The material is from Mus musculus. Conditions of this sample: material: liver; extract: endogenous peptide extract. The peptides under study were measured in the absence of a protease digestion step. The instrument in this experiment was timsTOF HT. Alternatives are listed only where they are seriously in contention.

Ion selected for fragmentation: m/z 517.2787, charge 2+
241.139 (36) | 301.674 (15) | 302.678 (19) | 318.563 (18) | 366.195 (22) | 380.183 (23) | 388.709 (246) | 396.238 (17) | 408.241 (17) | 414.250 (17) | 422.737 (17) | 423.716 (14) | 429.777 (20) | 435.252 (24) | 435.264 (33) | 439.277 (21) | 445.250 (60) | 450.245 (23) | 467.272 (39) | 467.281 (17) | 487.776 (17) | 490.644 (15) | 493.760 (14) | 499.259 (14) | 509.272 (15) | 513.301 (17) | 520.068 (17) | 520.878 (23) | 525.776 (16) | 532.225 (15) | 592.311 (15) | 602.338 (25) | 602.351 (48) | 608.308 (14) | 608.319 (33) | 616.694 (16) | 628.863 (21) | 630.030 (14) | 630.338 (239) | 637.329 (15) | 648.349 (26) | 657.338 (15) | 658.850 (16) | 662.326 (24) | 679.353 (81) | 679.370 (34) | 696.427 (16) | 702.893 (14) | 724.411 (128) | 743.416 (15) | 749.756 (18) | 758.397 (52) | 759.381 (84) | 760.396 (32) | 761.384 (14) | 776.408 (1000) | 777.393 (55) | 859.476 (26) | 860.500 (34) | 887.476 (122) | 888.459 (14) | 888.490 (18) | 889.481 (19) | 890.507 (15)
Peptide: GSLPARAAYQ
P(correct): 0.99
PTMs: none; Chemical formula: C45H72N14O14; Protein: 2-iminobutanoate/2-iminopropanoate deaminase (Rida, P52760); Species: Mus musculus; Order taken from the database: G1-S2, R6-A8
Peaks accounted for: 388.709 = y7^2, 396.238 = internal PARA, 445.250 = y8^2, 467.272 = internal PARAA, 608.319 = y5, 630.338 = internal PARAAY, 662.326 = y6-NH3, 679.353 = y6, 724.411 = b8, 759.381 = y7-NH3, 776.408 = y7, 859.476 = a9, 887.476 = b9, 889.481 = y8